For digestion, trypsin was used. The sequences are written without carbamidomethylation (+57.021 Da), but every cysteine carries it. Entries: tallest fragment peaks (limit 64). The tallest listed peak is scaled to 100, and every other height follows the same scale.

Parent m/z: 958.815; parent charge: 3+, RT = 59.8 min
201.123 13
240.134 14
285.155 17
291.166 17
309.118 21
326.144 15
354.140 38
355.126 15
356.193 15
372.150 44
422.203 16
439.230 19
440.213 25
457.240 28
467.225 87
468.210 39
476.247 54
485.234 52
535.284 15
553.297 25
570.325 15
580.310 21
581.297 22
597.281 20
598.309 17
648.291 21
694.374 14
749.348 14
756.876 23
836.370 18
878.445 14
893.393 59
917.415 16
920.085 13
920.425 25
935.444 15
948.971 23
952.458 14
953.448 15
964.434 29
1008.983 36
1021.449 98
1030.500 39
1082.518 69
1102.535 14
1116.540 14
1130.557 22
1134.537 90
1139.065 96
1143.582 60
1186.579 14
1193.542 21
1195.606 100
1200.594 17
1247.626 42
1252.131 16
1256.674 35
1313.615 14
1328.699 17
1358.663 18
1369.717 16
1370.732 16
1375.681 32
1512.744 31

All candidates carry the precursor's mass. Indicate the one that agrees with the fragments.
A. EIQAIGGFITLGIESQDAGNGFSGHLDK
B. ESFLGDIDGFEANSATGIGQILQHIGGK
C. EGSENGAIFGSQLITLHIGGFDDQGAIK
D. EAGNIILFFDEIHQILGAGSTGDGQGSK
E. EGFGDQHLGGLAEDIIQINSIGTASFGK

EAGNIILFFDEIHQILGAGSTGDGQGSK, labeled D. b and y ion matches: 2 for A, 0 for B, 1 for C, 22 for D and 0 for E.

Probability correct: 0.99
Matched peaks: 291.166 = y3; 476.247 = y5; 648.291 = y7; 749.348 = y8; 836.370 = y9; 893.393 = y10; 964.434 = y11; 1021.449 = y12; 1134.537 = y13; 1247.626 = y14; 1375.681 = y15; 1512.744 = y16; 756.876 = y16++; 935.444 = y19++; 1008.983 = y20++; 1082.518 = y21++; 1139.065 = y22++; 1195.606 = y23++; 1252.131 = y24++; 372.150 = b4; 485.234 = b5; 598.309 = b6; 1116.540 = y13-H2O; 1358.663 = y15-NH3; 1130.557 = y22-NH3++; 1186.579 = y23-H2O++; 354.140 = b4-H2O; 355.126 = b4-NH3; 467.225 = b5-H2O; 468.210 = b5-NH3; 580.310 = b6-H2O; 581.297 = b6-NH3; 694.374 = b7-NH3; 1102.535 = b10-H2O; 457.240 = a5; 570.325 = a6; 285.155 = int. GNI; 356.193 = int. AGNI